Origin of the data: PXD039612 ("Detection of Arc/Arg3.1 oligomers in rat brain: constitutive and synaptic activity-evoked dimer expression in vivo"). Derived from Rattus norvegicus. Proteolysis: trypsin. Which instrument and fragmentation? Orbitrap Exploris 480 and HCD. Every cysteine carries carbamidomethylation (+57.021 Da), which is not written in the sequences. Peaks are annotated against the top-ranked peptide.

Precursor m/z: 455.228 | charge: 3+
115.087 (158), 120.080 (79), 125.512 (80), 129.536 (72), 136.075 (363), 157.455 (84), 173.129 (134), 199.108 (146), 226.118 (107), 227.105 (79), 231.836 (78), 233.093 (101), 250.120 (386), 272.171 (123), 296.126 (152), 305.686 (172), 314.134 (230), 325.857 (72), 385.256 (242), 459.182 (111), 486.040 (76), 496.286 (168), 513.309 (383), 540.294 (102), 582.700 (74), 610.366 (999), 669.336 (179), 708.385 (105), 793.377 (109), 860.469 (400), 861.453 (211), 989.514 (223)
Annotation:
ion	m/z
y5	610.366
y7	860.469
a2	250.120
y4	513.309
Y immonium	136.075
y3	385.256
int(PES)	314.134
y8	989.514
y5^2	305.686
y4-NH3	496.286
int(PES-H2O)	296.126
y2	272.171
int(PQ)	226.118
Sequence: NYPESYPQLPR
Confidence: firm
Modified residues: none
Elemental formula: C62H90N16O19
Monoisotopic mass: 1362.6568 Da
Explained intensity: 66%
Protein's organism: Rattus norvegicus
Residues the ladder does not order: N1-P3, S5-Y6, P10-R11